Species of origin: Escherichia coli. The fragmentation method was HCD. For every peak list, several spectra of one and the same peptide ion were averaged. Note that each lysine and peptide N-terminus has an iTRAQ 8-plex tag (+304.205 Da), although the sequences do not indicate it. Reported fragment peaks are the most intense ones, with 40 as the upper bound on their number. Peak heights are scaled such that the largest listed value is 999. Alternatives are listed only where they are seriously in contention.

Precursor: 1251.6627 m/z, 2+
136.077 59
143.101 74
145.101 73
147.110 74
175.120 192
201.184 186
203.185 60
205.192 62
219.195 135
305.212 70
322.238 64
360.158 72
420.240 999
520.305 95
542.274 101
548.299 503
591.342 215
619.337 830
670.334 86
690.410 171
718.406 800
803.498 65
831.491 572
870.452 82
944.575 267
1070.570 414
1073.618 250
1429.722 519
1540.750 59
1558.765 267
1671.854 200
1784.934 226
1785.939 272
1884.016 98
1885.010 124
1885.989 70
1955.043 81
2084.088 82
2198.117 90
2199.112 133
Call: DQAVLIEPFDTVTVQGFYR (confidence 99%)
Share of listed intensity explained: 88%
Backbone bonds with an ion: 12 of 18
From protein: Protein YdgH (ydgH, P76177)
Organism: Escherichia coli
Order not shown by the fragments: P8-D10, T11-V12, T13-V14, G16-Y18
Annotated peaks: 136.077 imm. Y, 175.120 y1, 305.212 whole tag, 360.158 internal PFD, 420.240 b1, 520.305 a2, 542.274 y4, 548.299 b2, 591.342 a3, 619.337 b3, 670.334 y5, 690.410 a4, 718.406 b4, 803.498 a5, 831.491 b5, 870.452 y7, 944.575 b6, 1070.570 y9, 1073.618 b7, 1429.722 y12, 1540.750 y13-H2O, 1558.765 y13, 1671.854 y14, 1784.934 y15, 1785.939 y15 iso1, 1884.016 y16, 1885.010 y16 iso1, 1885.989 y16 iso2, 1955.043 y17